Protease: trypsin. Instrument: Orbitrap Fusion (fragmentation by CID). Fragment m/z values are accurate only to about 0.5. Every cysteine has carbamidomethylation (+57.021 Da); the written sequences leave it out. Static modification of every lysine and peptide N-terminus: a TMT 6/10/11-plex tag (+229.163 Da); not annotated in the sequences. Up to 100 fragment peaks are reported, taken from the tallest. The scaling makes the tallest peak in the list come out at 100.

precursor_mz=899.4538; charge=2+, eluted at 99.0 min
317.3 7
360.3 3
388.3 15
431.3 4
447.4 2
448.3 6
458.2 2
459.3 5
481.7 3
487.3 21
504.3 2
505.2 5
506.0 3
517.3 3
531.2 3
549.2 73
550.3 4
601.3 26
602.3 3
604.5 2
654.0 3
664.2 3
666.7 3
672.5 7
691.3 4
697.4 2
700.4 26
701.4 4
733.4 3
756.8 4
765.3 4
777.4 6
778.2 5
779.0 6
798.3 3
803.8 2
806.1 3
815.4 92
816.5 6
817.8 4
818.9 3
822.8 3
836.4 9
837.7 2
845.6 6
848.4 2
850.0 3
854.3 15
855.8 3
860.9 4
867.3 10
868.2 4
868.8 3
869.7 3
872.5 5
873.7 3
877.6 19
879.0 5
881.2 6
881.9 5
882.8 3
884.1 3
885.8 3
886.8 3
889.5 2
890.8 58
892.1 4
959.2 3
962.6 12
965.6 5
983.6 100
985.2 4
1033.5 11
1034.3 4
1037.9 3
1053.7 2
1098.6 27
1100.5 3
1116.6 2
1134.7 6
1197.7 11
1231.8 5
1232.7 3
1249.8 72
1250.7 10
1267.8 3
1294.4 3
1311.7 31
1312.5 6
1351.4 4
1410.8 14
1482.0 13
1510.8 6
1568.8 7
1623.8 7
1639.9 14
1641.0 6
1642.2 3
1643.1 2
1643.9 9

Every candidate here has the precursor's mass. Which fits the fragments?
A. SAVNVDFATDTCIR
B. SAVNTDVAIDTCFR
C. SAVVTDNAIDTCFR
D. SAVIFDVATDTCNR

Chosen: A (SAVNVDFATDTCIR).

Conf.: 0.99
Peak labels: 317.3 b1, 360.3 a2, 388.3 b2, 431.3 y3-NH3, 448.3 y3, 459.3 a3, 487.3 b3, 549.2 y4, 550.3 y4 isotope, 601.3 b4, 602.3 b4 isotope, 672.5 a5, 700.4 b5, 701.4 b5 isotope, 815.4 b6, 816.5 b6 isotope, 836.4 y7, 890.8 precursor-H2O++, 962.6 b7, 983.6 y8, 1033.5 b8, 1098.6 y9, 1116.6 b9-H2O, 1134.7 b9, 1197.7 y10, 1231.8 b10-H2O, 1249.8 b10, 1250.7 b10 isotope, 1311.7 y11, 1410.8 y12, 1482.0 y13, 1510.8 b12, 1623.8 b13